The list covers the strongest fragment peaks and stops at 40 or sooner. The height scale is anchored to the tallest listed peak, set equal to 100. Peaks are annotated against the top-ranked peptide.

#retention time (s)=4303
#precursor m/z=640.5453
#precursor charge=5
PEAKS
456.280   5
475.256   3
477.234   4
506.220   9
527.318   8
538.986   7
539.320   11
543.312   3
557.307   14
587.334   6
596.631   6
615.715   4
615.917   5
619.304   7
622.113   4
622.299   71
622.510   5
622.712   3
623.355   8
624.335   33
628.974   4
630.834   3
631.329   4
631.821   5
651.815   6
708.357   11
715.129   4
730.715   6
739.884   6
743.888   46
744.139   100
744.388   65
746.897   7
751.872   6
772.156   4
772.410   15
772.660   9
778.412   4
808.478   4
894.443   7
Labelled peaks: 746.897 = y13++; 730.715 = y19+++
Best candidate: ILDGRVAGNIDQVNQILEVGSRQEGARKY
P(correct): 0.60
Not ruled out: something unlisted (0.40)

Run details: Organism: Chlamydomonas reinhardtii. Conditions of this sample: run type: fraction series; strain: UTEX 90; material: whole-cell native extract; treatment: DSSO crosslinking (0.5 mM, 1 hour); extract: size exclusion chromatography fraction of native extract; fraction: SEC fraction 15. Cleavage enzyme: chymotrypsin. Setup: Orbitrap Fusion Lumos, CID.